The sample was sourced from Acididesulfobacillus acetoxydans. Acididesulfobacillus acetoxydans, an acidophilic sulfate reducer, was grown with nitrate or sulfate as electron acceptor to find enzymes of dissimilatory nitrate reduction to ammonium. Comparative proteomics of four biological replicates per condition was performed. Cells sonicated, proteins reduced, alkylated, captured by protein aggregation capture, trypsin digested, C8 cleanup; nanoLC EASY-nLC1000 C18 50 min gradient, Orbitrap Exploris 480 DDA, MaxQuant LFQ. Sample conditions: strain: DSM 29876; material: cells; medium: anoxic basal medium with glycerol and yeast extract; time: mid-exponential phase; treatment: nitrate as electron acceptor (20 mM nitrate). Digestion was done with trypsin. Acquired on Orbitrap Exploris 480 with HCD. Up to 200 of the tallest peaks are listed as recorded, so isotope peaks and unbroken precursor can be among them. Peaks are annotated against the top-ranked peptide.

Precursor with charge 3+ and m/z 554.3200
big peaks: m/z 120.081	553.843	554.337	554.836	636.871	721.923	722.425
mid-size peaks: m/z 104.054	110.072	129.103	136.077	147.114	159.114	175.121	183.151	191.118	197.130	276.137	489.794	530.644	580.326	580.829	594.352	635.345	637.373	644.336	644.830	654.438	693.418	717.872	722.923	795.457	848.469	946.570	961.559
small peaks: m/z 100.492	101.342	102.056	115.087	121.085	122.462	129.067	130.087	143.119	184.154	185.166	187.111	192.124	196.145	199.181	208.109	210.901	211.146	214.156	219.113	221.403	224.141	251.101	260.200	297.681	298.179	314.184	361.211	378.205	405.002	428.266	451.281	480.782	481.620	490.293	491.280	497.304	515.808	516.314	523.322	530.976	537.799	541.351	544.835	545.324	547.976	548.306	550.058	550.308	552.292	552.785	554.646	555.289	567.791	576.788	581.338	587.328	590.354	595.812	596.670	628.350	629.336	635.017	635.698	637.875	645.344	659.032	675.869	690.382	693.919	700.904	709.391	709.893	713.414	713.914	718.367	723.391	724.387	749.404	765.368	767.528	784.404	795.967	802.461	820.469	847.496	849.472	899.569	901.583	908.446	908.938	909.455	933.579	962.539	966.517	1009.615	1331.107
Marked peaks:
y1+: 175.121
y7++: 451.281
y8++: 515.808
y9++: 580.326
y10++: 636.871
y11++: 693.418
y12++: 721.923
y12+++: 481.620
y13++: 795.457
y13+++: 530.644
b2+: 219.113
b3+: 276.137
y10-NH3++: 628.350
y12-NH3++: 713.414
a2+: 191.118
prec-H2O+++: 548.306
imm E: 102.056
imm F: 120.081
imm F 13C: 121.085
a2+ 13C: 192.124
y8++ 13C: 516.314
y13+++ 13C: 530.976
y9++ 13C: 580.829
y10++ 13C: 637.373
y10++ 13C2: 637.875
y11++ 13C: 693.919
y12-NH3++ 13C: 713.914
y12++ 13C: 722.425
y12++ 13C2: 722.923
Proposed peptide: AFGLLEEKLETVRR, firm, 99%
Chemical formula: C74H125N21O22
Monoisotopic mass: 1659.9308 Da
Precursor mass error: +4.4 ppm
Matched intensity: 34%
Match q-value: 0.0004
Protein: Stage 0 sporulation protein A homolog (DEACI_0415, A0A8S0W6N8)
Location: 143-156
Species: Acididesulfobacillus acetoxydans
Order not fixed by the main ion series: K8-R13